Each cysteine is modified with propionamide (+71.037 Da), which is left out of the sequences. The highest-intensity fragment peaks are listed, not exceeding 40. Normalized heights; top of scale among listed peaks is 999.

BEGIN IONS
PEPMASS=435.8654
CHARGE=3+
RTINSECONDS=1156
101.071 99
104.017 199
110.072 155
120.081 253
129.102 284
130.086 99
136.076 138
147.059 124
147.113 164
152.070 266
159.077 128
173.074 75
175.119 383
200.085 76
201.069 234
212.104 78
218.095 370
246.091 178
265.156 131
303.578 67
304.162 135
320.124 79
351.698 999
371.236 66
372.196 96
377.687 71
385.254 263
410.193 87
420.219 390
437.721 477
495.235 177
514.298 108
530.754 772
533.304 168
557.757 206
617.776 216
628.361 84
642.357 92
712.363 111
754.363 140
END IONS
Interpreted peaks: {"y1": 175.119, "y2": 304.162, "y5^2": 351.698, "y7^2": 437.721, "y8^2": 495.235, "y9^2": 530.754, "y10^2": 617.776, "b2": 246.091, "a2": 218.095}
Candidates:
1. ACADGDLREER (confident, 99%)
Modified residues: only the fixed ones
Formula: C50H84N18O21S
Calculated monoisotopic mass: 1304.5779 Da
Matched intensity: 45%
Cleavages seen: 7 of 10
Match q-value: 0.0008

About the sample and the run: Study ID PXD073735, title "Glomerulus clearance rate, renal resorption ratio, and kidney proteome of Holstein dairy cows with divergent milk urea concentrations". Organism(s): Bos taurus. Conditions of this sample: strain: German Holstein; material: kidney cortex and medulla; medium: total mixed ration, 15% crude protein. Peptides were generated by digestion with trypsin. Instrument | Q Exactive HF.